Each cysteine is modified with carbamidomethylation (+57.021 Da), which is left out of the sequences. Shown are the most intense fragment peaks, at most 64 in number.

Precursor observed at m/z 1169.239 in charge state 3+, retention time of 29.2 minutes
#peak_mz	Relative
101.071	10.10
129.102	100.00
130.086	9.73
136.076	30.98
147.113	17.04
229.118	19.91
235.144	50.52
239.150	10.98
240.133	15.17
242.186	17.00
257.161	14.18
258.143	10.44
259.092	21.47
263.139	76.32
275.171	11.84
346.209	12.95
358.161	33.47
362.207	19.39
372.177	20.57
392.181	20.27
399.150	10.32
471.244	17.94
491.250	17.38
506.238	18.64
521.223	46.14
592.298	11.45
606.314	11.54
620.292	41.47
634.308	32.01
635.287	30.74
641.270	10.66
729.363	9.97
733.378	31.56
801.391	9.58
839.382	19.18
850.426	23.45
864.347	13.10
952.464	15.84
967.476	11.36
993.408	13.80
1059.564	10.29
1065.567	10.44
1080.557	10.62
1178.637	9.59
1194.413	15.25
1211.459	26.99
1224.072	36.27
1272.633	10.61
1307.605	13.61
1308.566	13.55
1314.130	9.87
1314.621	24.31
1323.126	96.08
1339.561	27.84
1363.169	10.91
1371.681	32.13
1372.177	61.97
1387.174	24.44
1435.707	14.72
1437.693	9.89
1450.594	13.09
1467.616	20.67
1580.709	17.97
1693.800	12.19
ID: VYVEELKPTPEGDLEILLQKW[Dioxidation]ENDECAQK
Match probability: 90%
PTMs: dioxidation on W21
Measured neutral mass: 3504.695 Da
Residues whose order the peaks leave open: V1-Y2, P8-T9, P10-D13, L14-E15, W21-E22, N23-D24
Labelled peaks: y1 = 147.113 | y2 = 275.171 | y3 = 346.209 | y4 = 506.238 | y5 = 635.287 | y7 = 864.347 | y9 = 1211.459 | y10 = 1339.561 | y11 = 1467.616 | y12 = 1580.709 | y13 = 1693.800 | y20^2+ = 1224.072 | y22^2+ = 1323.126 | y23^2+ = 1387.174 | b2 = 263.139 | b3 = 362.207 | b4 = 491.250 | b5 = 620.292 | b6 = 733.378 | b9 = 1059.564 | b13^2+ = 729.363 | b15^2+ = 850.426 | y1-H2O = 129.102 | y1-NH3 = 130.086 | y2-H2O = 257.161 | y2-NH3 = 258.143 | y11-NH3 = 1450.594 | y22-H2O^2+ = 1314.130 | y22-NH3^2+ = 1314.621 | a2 = 235.144 | a5 = 592.298 | internal VE = 229.118 | internal LK = 242.186 | internal EE = 259.092 | internal VEE = 358.161 | internal EEL = 372.177 | internal YVE = 392.181 | internal PEGD = 399.150 | internal VEEL = 471.244 | internal YVEE = 521.223 | Imm-Q = 101.071 | Imm-Y = 136.076

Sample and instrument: Proteins were proteolysed with trypsin. Mass spectrometer: Orbitrap Exploris 480.